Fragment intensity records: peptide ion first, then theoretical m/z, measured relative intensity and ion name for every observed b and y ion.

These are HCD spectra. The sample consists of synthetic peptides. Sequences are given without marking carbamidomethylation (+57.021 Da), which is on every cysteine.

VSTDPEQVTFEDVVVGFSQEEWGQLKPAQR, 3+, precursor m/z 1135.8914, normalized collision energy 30
471.267 (100) [y4]
599.362 (22) [y5]
897.526 (20) [y8]
187.108 (19) [b2]
1083.606 (17) [y9]
175.119 (17) [y1]
1760.871 (16) [y15]
1275.635 (15) [y22++]
403.182 (15) [b4]
930.474 (13) [y16++]
757.336 (12) [b7]
712.446 (12) [y6]
880.939 (11) [y15++]
1556.782 (11) [y13]
1212.648 (11) [y10]
980.008 (11) [y17++]
1341.691 (9) [y11]
1225.111 (8) [y21++]
1151.577 (8) [y20++]
1469.750 (7) [y12]
856.405 (7) [b8]
778.894 (6) [y13++]
542.307 (6) [y9++]
1029.542 (6) [y18++]
1502.246 (5) [y26++]
629.278 (5) [b6]
1859.940 (5) [y16]
840.505 (5) [y7]
374.215 (4) [y3]
852.429 (4) [y14++]
1087.055 (4) [y19++]
1325.169 (4) [y23++]
303.178 (3) [y2]
449.267 (3) [y8++]
500.235 (3) [b5]

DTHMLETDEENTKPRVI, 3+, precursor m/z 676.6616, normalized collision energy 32
484.324 (100) [y4]
354.141 (52) [b3]
772.402 (27) [y13++]
612.419 (23) [y5]
485.181 (23) [b4]
837.922 (22) [y14++]
713.467 (20) [y6]
827.510 (19) [y7]
715.860 (19) [y12++]
727.308 (14) [b6]
651.338 (14) [y11++]
598.265 (14) [b5]
543.301 (11) [y9++]
414.259 (8) [y7++]
943.383 (8) [b8]
956.552 (8) [y8]
217.082 (7) [b2]
478.780 (7) [y8++]
1072.425 (6) [b9]
357.237 (5) [y6++]
906.451 (4) [y15++]
306.713 (4) [y5++]
600.815 (4) [y10++]
1301.670 (3) [y11]
1085.595 (3) [y9]
828.356 (3) [b7]
387.271 (3) [y3]
132.102 (3) [y1]
1200.622 (2) [y10]
1430.712 (1) [y12]
536.716 (1) [b9++]
414.681 (1) [b7++]
242.666 (1) [y4++]

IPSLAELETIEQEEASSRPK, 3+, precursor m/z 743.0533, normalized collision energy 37
645.368 (100) [y6]
774.410 (91) [y7]
903.453 (89) [y8]
1160.554 (76) [y10]
574.331 (66) [y5]
1031.512 (66) [y9]
611.340 (56) [b6]
298.176 (45) [b3]
211.144 (27) [b2]
487.299 (26) [y4]
1374.686 (24) [y12]
1273.638 (24) [y11]
244.166 (23) [y2]
853.467 (21) [b8]
724.424 (18) [b7]
954.514 (17) [b9]
147.113 (16) [y1]
1503.729 (15) [y13]
400.267 (12) [y3]
908.950 (11) [y16++]
873.431 (9) [y15++]
637.323 (9) [y11++]
808.910 (8) [y14++]
482.297 (8) [b5]
411.260 (7) [b4]
580.781 (7) [y10++]
1009.008 (6) [y18++]
1616.813 (6) [y14]
1067.598 (6) [b10]
752.368 (6) [y13++]
965.492 (5) [y17++]
1745.855 (4) [y15]
687.847 (4) [y12++]
323.188 (4) [y6++]
1196.641 (4) [b11]
1057.534 (4) [y19++]
287.669 (3) [y5++]
516.259 (3) [y9++]
992.497 (3) [b18++]

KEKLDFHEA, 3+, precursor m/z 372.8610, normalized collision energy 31
356.156 (100) [y3]
618.252 (56) [y5]
503.225 (48) [y4]
731.336 (41) [y6]
258.145 (36) [b2]
449.743 (21) [b7++]
430.219 (10) [y7++]
381.213 (9) [b6++]
386.240 (9) [b3]
219.098 (9) [y2]
614.351 (6) [b5]
761.419 (5) [b6]

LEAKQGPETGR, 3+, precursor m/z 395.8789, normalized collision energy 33
616.305 (100) [y6]
744.363 (58) [y7]
559.283 (26) [y5]
436.733 (24) [y8++]
472.251 (23) [y9++]
333.188 (23) [y3]
243.134 (13) [b2]
462.231 (10) [y4]
536.773 (9) [y10++]
232.140 (8) [y2]
280.145 (8) [y5++]
175.119 (6) [y1]

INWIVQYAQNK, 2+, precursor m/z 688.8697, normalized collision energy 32
850.442 (100) [y7]
228.134 (72) [b2]
414.214 (66) [b3]
963.526 (47) [y8]
623.315 (37) [y5]
751.373 (34) [y6]
1149.605 (32) [y9]
460.251 (27) [y4]
261.156 (17) [y2]
482.267 (14) [y8++]
389.214 (12) [y3]
527.298 (9) [b4]
1263.648 (7) [y10]
147.113 (4) [y1]
575.306 (4) [y9++]
626.366 (2) [b5]
917.488 (1) [b7]
376.190 (1) [y6++]
425.725 (1) [y7++]

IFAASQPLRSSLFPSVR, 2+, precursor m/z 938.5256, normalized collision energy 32
175.119 (100) [y1]
1418.779 (53) [b13]
458.272 (41) [y4]
332.197 (39) [b3]
261.160 (34) [b2]
892.489 (28) [y8]
1701.932 (26) [b16]
629.867 (23) [y11++]
605.341 (15) [y5]
1158.627 (15) [b11]
1271.711 (15) [b12]
805.457 (11) [y7]
403.234 (11) [b4]
693.896 (10) [y12++]
274.187 (9) [y2]
618.325 (9) [b6]
984.562 (9) [b9]
808.449 (7) [y15++]
772.931 (6) [y14++]
737.412 (5) [y13++]
1602.864 (5) [b15]
361.219 (5) [y3]
490.266 (4) [b5]

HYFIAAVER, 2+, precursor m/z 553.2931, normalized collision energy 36
805.457 (100) [y7]
301.130 (72) [b2]
968.520 (55) [y8]
175.119 (34) [y1]
658.388 (31) [y6]
545.304 (25) [y5]
403.230 (12) [y3]
403.232 (12) [y7++]
448.198 (9) [b3]
474.267 (8) [y4]
304.162 (4) [y2]
632.319 (2) [b5]
703.356 (2) [b6]
561.282 (2) [b4]
802.425 (1) [b7]

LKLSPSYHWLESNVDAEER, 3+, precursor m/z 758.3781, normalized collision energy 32
1161.538 (100) [y10]
1048.454 (91) [y9]
1347.618 (89) [y11]
504.241 (78) [y4]
916.416 (68) [y15++]
919.412 (67) [y8]
242.186 (59) [b2]
959.932 (47) [y16++]
619.268 (41) [y5]
1016.474 (40) [y17++]
304.162 (40) [y2]
742.842 (38) [y12++]
175.119 (34) [y1]
355.270 (34) [b3]
270.181 (32) [b5++]
832.380 (23) [y7]
1484.676 (23) [y12]
926.509 (18) [b8]
718.337 (16) [y6]
824.374 (9) [y13++]
442.302 (8) [b4]
463.758 (8) [b8++]
433.204 (7) [y3]
556.798 (7) [b9++]
867.890 (6) [y14++]
789.451 (5) [b7]
985.486 (5) [b17++]
1080.521 (5) [y18++]
1112.589 (4) [b9]
721.377 (3) [b12++]
613.340 (3) [b10++]
677.861 (3) [b11++]
1647.740 (3) [y13]
674.312 (2) [y11++]

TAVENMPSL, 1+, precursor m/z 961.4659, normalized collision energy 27
646.286 (100) [b6]
316.187 (64) [y3]
515.246 (34) [b5]
447.227 (30) [y4]
272.160 (13) [b3]
401.203 (6) [b4]
789.381 (5) [y7]
173.092 (5) [b2]
743.339 (5) [b7]
690.313 (4) [y6]
561.270 (4) [y5]
219.134 (4) [y2]

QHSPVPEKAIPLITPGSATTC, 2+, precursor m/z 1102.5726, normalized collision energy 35
693.287 (100) [y7]
266.125 (55) [b2]
280.096 (51) [y2]
179.048 (51) [y1]
353.157 (28) [b3]
794.335 (20) [y8]
1087.589 (18) [b10]
549.278 (17) [b5]
381.144 (11) [y3]
974.505 (10) [b9]

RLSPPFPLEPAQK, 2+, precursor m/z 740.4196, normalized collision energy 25
1037.578 (100) [b9]
443.261 (95) [y4]
698.398 (45) [b6]
782.441 (29) [y7]
1205.668 (20) [b11]
1333.726 (15) [b12]
357.224 (12) [b3]
275.171 (12) [y2]
147.113 (12) [y1]
908.535 (11) [b8]
519.293 (8) [b9++]
1123.615 (6) [y10]
572.304 (6) [y5]
398.229 (4) [b7++]
454.771 (3) [b8++]
270.192 (3) [b2]
346.208 (3) [y3]
667.367 (3) [b12++]
929.509 (3) [y8]
567.819 (2) [b10++]
1210.647 (2) [y11]
795.451 (1) [b7]
603.338 (1) [b11++]
1134.631 (1) [b10]
1026.562 (1) [y9]

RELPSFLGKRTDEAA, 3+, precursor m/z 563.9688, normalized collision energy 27
730.388 (100) [b6]
583.320 (52) [b5]
847.427 (49) [y8]
765.407 (44) [b13++]
800.926 (43) [b14++]
700.886 (31) [b12++]
161.092 (19) [y2]
480.759 (15) [y9++]
399.235 (13) [b3]
424.217 (12) [y8++]
554.293 (9) [y10++]
843.472 (9) [b7]
960.511 (8) [y9]
422.240 (8) [b7++]
592.849 (7) [b10++]
790.405 (7) [y7]
662.310 (7) [y6]
365.698 (4) [b6++]
395.706 (4) [y7++]
900.494 (4) [b8]
290.135 (4) [y3]
646.336 (4) [y12++]
643.372 (3) [b11++]
286.151 (2) [b2]
702.878 (2) [y13++]
248.648 (2) [b4++]
450.751 (2) [b8++]
292.164 (2) [b5++]
767.399 (1) [y14++]
506.209 (1) [y5]

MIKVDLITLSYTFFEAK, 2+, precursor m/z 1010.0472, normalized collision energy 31
1206.604 (100) [y10]
992.472 (64) [y8]
472.295 (64) [b4]
1319.688 (57) [y11]
1547.799 (50) [y13]
587.322 (42) [b5]
887.985 (37) [y15++]
742.377 (33) [y6]
905.440 (30) [y7]
1105.556 (29) [y9]
494.261 (29) [y4]
218.150 (26) [y2]
700.406 (25) [b6]
1432.772 (23) [y12]
1646.868 (23) [y14]
641.329 (21) [y5]
373.227 (21) [b3]
245.132 (12) [b2]
813.490 (10) [b7]
147.113 (8) [y1]
347.193 (8) [y3]
914.538 (7) [b8]